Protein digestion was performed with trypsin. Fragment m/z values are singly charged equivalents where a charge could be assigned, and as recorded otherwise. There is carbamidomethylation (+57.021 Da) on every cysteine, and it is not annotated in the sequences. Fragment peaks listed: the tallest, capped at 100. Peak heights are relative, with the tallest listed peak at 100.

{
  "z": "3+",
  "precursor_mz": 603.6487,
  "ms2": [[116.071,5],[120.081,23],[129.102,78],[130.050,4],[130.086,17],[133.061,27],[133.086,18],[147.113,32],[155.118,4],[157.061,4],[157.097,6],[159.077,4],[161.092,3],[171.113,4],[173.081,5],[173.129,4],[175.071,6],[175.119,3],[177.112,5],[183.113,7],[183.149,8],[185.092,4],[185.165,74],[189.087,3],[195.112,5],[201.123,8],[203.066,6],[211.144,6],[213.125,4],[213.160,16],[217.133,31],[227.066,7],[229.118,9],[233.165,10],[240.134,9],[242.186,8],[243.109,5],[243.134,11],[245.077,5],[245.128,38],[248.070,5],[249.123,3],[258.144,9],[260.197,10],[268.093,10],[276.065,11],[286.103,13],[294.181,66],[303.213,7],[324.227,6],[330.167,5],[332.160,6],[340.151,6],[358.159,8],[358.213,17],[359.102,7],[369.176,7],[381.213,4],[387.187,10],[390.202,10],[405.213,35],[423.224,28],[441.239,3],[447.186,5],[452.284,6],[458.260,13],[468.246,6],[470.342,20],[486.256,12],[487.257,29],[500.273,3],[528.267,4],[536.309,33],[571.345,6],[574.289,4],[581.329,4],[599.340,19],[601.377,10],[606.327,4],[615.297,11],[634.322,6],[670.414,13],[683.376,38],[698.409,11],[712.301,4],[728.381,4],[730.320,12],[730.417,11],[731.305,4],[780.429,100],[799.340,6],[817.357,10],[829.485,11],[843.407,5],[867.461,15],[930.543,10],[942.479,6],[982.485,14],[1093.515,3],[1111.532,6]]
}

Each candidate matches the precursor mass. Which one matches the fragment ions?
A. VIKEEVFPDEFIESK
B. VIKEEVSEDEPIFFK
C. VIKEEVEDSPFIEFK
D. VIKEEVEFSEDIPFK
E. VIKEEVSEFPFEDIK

C fits best.

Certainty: near certain, 99%
Fragment matches: 780.429 is y6, 129.102 is y1-H2O, 185.165 is a2, 294.181 is y2, 245.128 is int PF, 683.376 is y5, 405.213 is y3-H2O, 536.309 is y4, 147.113 is y1, 217.133 is int PF-CO, 487.257 is int PFIE, 423.224 is y3, 120.081 is immonium F, 599.340 is b5, 130.086 is y1-NH3, 358.213 is int PFI, 213.160 is b2, 867.461 is y7, 982.485 is y8, 670.414 is a6, 486.256 is int KEEV, 243.134 is int IE, 698.409 is b6, 387.187 is int KEE, 390.202 is int FIE, 240.134 is int KE-H2O, 258.144 is int KE, 229.118 is int EV, 201.123 is int EV-CO, 358.159 is int EEV, 242.186 is int IK, 227.066 is int ED-H2O, 369.176 is int KEE-H2O, 175.071 is int DS-CO, 634.322 is int PFIEF, 571.345 is a5, 157.097 is int SP-CO, 332.160 is int SPF, 340.151 is int EEV-H2O, 452.284 is b4-H2O, 1111.532 is y9, 324.227 is b3-NH3, 942.479 is b8, 203.066 is int DS, 447.186 is int DSPF, 245.077 is int ED, 581.329 is b5-H2O, 185.092 is int SP, 1093.515 is y9-H2O, 500.273 is int IKEE